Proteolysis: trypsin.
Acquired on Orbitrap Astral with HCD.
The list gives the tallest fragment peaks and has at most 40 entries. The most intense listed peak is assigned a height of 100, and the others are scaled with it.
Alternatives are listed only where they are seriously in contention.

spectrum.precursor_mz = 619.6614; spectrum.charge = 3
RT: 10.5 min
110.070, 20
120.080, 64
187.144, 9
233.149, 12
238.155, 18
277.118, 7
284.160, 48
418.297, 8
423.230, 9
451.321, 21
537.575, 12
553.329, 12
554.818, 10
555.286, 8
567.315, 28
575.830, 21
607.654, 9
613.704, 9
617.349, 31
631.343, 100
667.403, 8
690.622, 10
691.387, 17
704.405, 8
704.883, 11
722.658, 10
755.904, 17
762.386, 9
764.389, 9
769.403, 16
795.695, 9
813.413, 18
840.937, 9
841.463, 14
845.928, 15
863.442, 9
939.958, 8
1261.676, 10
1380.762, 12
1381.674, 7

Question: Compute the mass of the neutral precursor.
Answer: In daltons, 1855.962, from (m/z − 1.00728) × 3.

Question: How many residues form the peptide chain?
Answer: Number of residues: 13.

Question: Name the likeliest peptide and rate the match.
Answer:
#1 [+304.2071]-IRPGEFEQFESTI [0.99]

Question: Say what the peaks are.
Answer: b(8) 2+ 631.343; imm(F) 120.080; b(7) 2+ 567.315; b(10) 2+ 769.403; y(2) 233.149; b(9) 2+ 704.883; b(8) 1261.676; b(12) 2+ 863.442; b(1) 418.297

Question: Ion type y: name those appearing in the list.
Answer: y2.

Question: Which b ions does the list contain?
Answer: b1, b7, b8, b9, b10 and b12.

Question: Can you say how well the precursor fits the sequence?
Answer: Expected m/z 619.6620; deviation -0.9 ppm.

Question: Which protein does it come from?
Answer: Band 4.1-like protein 3 (EPB41L3, Q9Y2J2), residues 351 to 363.